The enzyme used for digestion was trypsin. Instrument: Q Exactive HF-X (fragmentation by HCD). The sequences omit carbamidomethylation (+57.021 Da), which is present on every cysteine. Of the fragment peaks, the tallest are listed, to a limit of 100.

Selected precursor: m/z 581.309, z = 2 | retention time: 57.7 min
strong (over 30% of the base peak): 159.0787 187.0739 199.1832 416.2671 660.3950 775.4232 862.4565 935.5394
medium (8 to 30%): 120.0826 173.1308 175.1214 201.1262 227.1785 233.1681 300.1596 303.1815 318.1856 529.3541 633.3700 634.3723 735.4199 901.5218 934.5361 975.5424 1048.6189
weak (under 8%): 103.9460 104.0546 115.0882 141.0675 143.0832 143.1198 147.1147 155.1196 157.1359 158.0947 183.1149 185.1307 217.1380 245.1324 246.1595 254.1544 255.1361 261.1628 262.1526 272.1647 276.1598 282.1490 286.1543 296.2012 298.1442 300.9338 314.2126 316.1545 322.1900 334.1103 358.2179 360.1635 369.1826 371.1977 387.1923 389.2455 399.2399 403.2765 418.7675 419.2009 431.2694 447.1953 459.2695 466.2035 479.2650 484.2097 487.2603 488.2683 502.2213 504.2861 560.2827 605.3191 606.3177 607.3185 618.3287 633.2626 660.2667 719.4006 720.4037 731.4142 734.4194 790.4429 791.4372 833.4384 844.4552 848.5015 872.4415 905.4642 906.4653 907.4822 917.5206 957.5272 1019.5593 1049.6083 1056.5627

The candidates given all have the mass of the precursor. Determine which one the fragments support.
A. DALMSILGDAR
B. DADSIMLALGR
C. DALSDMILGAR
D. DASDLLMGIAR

C; DALSDMILGAR.

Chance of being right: 99%
Interpreted peaks: 104.0546 Imm-M, 157.1359 internal-AL-CO, 158.0947 y1-NH3, 159.0787 a2, 173.1308 internal-LS-CO, 175.1214 y1, 183.1149 internal-LS-H2O, 185.1307 internal-AL, 187.0739 b2, 199.1832 internal-IL-CO, 201.1262 internal-LS, 227.1785 internal-IL, 246.1595 y2, 272.1647 a3, 282.1490 b3-H2O, 286.1543 y3-NH3, 298.1442 internal-LSD-H2O, 300.1596 b3, 303.1815 y3, 316.1545 internal-LSD, 322.1900 y6-NH3^2+, 334.1103 internal-SDM, 358.2179 internal-MIL, 360.1635 internal-DMI, 369.1826 b4-H2O, 387.1923 b4, 399.2399 y4-NH3, 416.2671 y4, 447.1953 internal-LSDM, 479.2650 y9-H2O^2+, 484.2097 b5-H2O, 502.2213 b5, 529.3541 y5, 633.2626 b6, 660.3950 y6, 775.4232 y7, 862.4565 y8, 957.5272 y9-H2O, 975.5424 y9
Probable second peptide in the scan: LFGLINIESR, charge 2, m/z 581.34; its peaks: 261.1628 b2, 262.1526 y2, 318.1856 b3, 431.2694 b4, 504.2861 y4, 618.3287 y5, 731.4142 y6, 901.5218 y8